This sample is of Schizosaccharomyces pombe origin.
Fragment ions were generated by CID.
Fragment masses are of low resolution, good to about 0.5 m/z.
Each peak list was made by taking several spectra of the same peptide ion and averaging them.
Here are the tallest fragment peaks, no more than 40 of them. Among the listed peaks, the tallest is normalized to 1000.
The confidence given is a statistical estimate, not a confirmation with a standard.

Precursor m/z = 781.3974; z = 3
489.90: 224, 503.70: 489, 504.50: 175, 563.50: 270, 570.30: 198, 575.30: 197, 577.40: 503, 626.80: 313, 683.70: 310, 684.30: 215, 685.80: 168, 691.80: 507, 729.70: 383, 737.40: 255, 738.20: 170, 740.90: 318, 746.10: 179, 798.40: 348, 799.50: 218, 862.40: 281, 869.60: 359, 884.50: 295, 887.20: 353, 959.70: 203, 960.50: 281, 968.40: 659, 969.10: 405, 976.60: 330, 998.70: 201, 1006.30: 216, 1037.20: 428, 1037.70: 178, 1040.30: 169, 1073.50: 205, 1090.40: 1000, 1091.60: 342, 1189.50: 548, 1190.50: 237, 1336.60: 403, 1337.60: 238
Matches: {"GVIHYLDAHFVNNTGEVETVK": "99%"}
Bonds covered: 13 of 20; Residues whose order the peaks leave open: G1-V2, L6-D7, T14-E16, V17-E18, T19-K21
Explained peaks:
| m/z | ion |
|---|---|
| 503.70 | b9++ |
| 570.30 | b5 |
| 575.30 | y5 |
| 577.40 | b10++ |
| 626.80 | b11++ |
| 683.70 | b12++ |
| 691.80 | y18+++ |
| 729.70 | y19+++ |
| 737.40 | y13++ |
| 740.90 | b13++ |
| 798.40 | b7 |
| 799.50 | b7 13C |
| 862.40 | y8 |
| 869.60 | b8 |
| 884.50 | b16++ |
| 887.20 | y16++ |
| 968.40 | y17++ |
| 976.60 | y9 |
| 998.70 | b18++ |
| 1006.30 | b9 |
| 1037.20 | y18++ |
| 1073.50 | y10-NH3 |
| 1090.40 | y10 |
| 1091.60 | y10 13C |
| 1189.50 | y11 |
| 1190.50 | y11 13C |
| 1336.60 | y12 |
| 1337.60 | y12 13C |